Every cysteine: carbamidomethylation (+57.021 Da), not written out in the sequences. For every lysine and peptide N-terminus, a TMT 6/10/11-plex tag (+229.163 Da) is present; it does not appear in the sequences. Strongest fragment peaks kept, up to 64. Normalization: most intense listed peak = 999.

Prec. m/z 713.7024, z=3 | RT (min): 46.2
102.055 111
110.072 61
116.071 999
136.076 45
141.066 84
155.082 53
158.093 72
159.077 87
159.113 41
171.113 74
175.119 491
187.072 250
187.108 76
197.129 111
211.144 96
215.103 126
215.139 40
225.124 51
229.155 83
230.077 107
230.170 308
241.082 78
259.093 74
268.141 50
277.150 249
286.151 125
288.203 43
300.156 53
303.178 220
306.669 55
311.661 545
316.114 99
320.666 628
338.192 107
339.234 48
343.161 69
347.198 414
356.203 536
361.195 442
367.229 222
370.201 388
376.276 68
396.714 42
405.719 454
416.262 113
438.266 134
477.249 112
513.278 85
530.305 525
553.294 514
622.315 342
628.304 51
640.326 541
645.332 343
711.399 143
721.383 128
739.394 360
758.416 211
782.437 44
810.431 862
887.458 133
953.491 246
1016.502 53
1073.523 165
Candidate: HADTVAELGEQ(deam)IDNLQR
Match confidence: almost certain
Modified residues: deamidation on Q11 | Formula: C87[13C]4H148N25[15N]O33 | Calculated mass: 2138.0807 Da | Matched intensity: 36% | Organism: Mus musculus | Neutral mass: 2138.085 Da | Residues whose order the peaks leave open: T4-E7
Assigned peaks: 102.055 is imm E; 110.072 is imm H; 158.093 is y1-NH3; 175.119 is y1; 230.170 is tag ion; 277.150 is b3(2+); 286.151 is y2-NH3; 300.156 is internal VAE; 303.178 is y2; 316.114 is internal GEQ(deam); 339.234 is a1; 343.161 is internal IDN; 367.229 is b1; 416.262 is y3; 438.266 is b2; 477.249 is b7(2+); 513.278 is y4-NH3; 530.305 is y4; 553.294 is b3; 628.304 is y5-NH3; 645.332 is y5; 758.416 is y6; 887.458 is y7; 953.491 is b7; 1016.502 is y8; 1073.523 is y9

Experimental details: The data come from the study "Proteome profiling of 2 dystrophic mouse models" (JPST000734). The sample comes from Mus musculus. Experimental condition: strain: C57BL/6 background; material: tibialis anterior muscle; health: mixed: healthy and Duchenne muscular dystrophy models; time: 80 weeks of age; multiplexed genotypes: wild type, mdx, mdx52 (3 mice each); fraction: IEF fraction 35. Digestion: trypsin. The fragmentation method was HCD, and the measurements were made on Q Exactive.